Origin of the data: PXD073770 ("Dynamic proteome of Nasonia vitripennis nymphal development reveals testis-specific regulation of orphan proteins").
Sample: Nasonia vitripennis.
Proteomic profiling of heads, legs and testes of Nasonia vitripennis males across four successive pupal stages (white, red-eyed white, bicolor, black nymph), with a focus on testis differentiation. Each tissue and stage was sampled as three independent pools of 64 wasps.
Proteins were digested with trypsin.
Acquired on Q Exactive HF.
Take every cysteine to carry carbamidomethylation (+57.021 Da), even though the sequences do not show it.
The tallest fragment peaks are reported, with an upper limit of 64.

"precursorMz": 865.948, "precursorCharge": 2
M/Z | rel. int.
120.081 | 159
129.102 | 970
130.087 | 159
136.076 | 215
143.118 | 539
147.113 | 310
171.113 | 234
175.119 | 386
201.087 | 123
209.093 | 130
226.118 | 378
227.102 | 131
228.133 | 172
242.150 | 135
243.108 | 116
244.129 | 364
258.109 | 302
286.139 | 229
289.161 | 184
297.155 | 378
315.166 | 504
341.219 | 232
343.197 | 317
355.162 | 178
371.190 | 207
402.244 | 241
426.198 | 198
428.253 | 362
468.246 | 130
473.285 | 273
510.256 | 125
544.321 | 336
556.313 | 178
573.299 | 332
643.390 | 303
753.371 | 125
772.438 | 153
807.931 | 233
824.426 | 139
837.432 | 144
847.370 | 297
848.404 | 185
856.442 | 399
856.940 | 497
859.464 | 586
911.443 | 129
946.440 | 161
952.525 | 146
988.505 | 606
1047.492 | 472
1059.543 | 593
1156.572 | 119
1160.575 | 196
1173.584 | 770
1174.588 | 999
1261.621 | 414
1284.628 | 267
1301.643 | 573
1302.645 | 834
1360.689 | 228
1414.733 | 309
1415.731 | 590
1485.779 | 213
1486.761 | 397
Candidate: AEGIVTLTVCNPNQSK [90%]
Modifications: only the fixed ones
Monoisotopic mass: 1729.8669 Da
Bond coverage: 10 of 15
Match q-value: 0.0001
Observed mass: 1729.881 Da
Order taken from the database: A1-E2, C10-N11, P12-S15
Interpreted peaks: [(129.102, "y1-18"), (130.087, "y1-17"), (147.113, "y1"), (201.087, "b2"), (258.109, "b3"), (343.197, "a4"), (371.190, "b4"), (573.299, "y5"), (847.370, "y7"), (856.940, "precursor-18(2+)"), (946.440, "y8"), (1047.492, "y9"), (1160.575, "y10"), (1261.621, "y11"), (1360.689, "y12")]
Likely interfering peptide: DKALQNAESEVAALNR [z=2] - y1 175.119, b2 244.129, y2 289.161, b3 315.166, y3 402.244, b4 428.253, y4 473.285, y5 544.321, b5 556.313, y6 643.390, y8 859.464, y9 988.505, y10 1059.543, y11 1173.584, y12 1301.643, y13 1414.733